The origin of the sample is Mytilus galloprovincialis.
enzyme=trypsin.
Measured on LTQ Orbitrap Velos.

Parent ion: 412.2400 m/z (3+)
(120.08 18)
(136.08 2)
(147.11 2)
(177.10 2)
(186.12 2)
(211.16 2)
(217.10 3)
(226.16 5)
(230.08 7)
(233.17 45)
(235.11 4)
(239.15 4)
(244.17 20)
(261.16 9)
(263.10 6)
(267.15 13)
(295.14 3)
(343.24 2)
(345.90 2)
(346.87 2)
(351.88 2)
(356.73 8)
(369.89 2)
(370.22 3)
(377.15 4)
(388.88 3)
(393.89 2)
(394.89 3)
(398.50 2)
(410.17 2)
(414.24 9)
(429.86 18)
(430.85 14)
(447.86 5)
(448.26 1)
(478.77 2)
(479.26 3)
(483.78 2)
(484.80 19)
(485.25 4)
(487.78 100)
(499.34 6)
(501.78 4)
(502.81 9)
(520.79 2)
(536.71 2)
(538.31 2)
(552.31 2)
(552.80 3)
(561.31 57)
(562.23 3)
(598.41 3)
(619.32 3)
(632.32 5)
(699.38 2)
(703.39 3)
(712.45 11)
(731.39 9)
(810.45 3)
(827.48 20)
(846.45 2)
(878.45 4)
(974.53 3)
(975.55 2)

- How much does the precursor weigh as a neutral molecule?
  1233.698 Da, from (m/z − 1.00728) × 3.

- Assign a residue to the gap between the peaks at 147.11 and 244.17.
  The interval measures 97.06 and matches proline (P), residue mass 97.05.

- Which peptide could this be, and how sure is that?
  LFFDNVRVPK
Probability: 99%

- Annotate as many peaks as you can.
  147.11 = y1, 244.17 = y2, 343.24 = y3, 499.34 = y4, 598.41 = y5, 712.45 = y6, 356.73 = y6++, 827.48 = y7, 414.24 = y7++, 487.78 = y8++, 561.31 = y9++, 261.16 = b2, 226.16 = y2-H2O, 810.45 = y7-NH3, 478.77 = y8-H2O++, 479.26 = y8-NH3++, 552.31 = y9-H2O++, 552.80 = y9-NH3++, 233.17 = a2, 230.08 = internal DN, 235.11 = internal FD-CO, 263.10 = internal FD, 267.15 = internal FF-CO, 295.14 = internal FF, 370.22 = internal NVR, 377.15 = internal FDN, 410.17 = internal FFD, 485.25 = internal DNVR, 120.08 = immonium F

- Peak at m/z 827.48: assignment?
  Assignment for m/z 827.48: y7, i.e. the last 7 residues (DNVRVPK), charge 1+.

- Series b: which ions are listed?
  b2.

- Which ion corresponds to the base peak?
  m/z 487.78 corresponds to y8++, i.e. the last 8 residues (FDNVRVPK), charge 2+.

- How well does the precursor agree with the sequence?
  Referenced to the computed m/z of 412.2363, the error is +9.0 ppm.